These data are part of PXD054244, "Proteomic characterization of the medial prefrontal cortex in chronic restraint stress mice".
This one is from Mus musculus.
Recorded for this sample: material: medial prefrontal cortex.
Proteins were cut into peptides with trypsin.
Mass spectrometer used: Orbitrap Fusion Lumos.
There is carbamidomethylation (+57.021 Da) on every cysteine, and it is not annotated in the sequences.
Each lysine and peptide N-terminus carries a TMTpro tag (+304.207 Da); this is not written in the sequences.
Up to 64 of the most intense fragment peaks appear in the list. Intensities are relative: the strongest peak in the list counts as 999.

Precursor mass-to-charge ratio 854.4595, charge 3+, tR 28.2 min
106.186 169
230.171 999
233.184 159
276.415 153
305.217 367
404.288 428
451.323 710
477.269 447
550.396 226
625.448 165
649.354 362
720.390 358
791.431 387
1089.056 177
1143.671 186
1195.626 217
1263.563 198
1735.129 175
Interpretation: GDTAAALEDDNEGDKK
Confidence: 90%
Molecular formula: C89[13C]21H180N22[15N]6O40 | Matched intensity: 45% | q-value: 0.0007 | From protein: Eukaryotic translation initiation factor 5B (Eif5b, Q05D44) | Protein's organism: Mus musculus | Precursor neutral mass: 2560.357 Da
Peaks accounted for: 451.323 [y1], 477.269 [b2], 791.431 [b6], 305.217 [whole tag], 649.354 [b4], 720.390 [b5]